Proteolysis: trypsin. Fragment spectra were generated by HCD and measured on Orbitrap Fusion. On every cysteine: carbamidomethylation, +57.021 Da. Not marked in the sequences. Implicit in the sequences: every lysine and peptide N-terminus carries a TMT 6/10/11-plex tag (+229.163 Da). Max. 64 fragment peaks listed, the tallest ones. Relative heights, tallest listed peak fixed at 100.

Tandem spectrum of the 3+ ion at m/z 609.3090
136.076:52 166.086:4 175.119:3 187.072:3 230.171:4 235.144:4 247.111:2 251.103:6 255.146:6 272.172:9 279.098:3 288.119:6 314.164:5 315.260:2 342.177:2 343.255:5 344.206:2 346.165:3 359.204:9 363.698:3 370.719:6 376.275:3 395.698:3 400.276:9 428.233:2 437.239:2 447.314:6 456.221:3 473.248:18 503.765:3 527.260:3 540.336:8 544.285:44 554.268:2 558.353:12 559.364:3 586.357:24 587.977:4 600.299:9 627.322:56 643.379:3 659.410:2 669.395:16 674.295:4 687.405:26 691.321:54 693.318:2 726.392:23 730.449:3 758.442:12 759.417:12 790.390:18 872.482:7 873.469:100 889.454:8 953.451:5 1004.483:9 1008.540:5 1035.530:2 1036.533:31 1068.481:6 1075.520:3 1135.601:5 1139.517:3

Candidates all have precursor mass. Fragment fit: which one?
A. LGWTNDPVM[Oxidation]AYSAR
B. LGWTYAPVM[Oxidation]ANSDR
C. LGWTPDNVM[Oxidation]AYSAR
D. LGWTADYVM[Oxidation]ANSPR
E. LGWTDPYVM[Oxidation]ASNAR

(D)

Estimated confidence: 99%
Labelled peaks: {"136.076": "imm Y", "175.119": "y1+", "187.072": "internal AD", "230.171": "tag ion", "247.111": "internal VM[Oxidation]", "251.103": "internal DY-CO", "255.146": "y2-NH3+", "272.172": "y2+", "279.098": "internal DY", "288.119": "internal TAD", "314.164": "y6-CH4SO++", "315.260": "a1+", "342.177": "y3-NH3+", "343.255": "b1+", "346.165": "y6++", "359.204": "y3+", "363.698": "y7-CH4SO++", "395.698": "y7++", "400.276": "b2+", "456.221": "y4-NH3+", "473.248": "y4+", "527.260": "y5-NH3+", "544.285": "y5+", "586.357": "b3+", "587.977": "prec-CH4SO+++", "627.322": "y6-CH4SO+", "659.410": "a4+", "669.395": "b4-H2O+", "674.295": "y6-NH3+", "687.405": "b4+", "691.321": "y6+", "726.392": "y7-CH4SO+", "730.449": "a5+", "758.442": "b5+", "790.390": "y7+", "873.469": "b6+", "889.454": "y8-CH4SO+", "953.451": "y8+", "1004.483": "y9-CH4SO+", "1008.540": "a7+", "1036.533": "b7+", "1068.481": "y9+", "1075.520": "y10-CH4SO+", "1135.601": "b8+", "1139.517": "y10+"}